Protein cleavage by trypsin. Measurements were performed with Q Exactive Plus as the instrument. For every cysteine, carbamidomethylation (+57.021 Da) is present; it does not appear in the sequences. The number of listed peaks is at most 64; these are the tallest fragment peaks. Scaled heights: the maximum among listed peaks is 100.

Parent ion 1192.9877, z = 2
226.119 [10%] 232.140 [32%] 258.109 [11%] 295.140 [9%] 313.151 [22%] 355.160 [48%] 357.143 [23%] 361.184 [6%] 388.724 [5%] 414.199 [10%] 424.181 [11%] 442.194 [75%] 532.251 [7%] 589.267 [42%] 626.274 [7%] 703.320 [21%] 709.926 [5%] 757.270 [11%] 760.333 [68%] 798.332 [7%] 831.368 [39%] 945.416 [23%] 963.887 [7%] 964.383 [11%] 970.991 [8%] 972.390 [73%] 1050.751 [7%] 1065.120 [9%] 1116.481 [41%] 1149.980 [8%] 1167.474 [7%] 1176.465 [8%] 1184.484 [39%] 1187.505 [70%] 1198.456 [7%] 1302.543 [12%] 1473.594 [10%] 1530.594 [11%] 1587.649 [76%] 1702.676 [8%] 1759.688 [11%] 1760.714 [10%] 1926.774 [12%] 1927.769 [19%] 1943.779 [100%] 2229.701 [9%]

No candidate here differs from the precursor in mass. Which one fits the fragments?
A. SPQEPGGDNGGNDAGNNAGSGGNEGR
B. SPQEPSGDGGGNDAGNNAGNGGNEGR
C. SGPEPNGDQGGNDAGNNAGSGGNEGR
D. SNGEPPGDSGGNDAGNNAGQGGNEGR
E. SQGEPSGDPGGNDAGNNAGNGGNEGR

B, that is, SPQEPSGDGGGNDAGNNAGNGGNEGR. Looking at matched b and y ions, we get 8 for A, 22 for B, 4 for C, 4 for D and 13 for E.

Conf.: 0.99
Labelled peaks: 226.12 int(PQ) | 232.14 y2 | 258.11 int(QE) | 295.14 b3-H2O | 313.15 b3 | 355.16 int(PQE) | 357.14 int(PSGD) | 361.18 y3 | 414.20 a4 | 424.18 b4-H2O | 442.19 b4 | 532.25 y5 | 589.27 y6 | 626.27 b6 | 703.32 y7 | 760.33 y8 | 798.33 b8 | 831.37 y9 | 945.42 y10 | 963.89 y22-NH3^2 | 964.38 y22-NH3^2 13C | 972.39 y22^2 | 1116.48 y12 | 1184.48 parent-NH3^2 | 1187.51 y13 | 1198.46 b13 | 1302.54 y14 | 1473.59 y16 | 1587.65 y18 | 1702.68 y19 | 1759.69 y20 | 1926.77 y22-NH3 | 1927.77 y22-NH3 13C | 1943.78 y22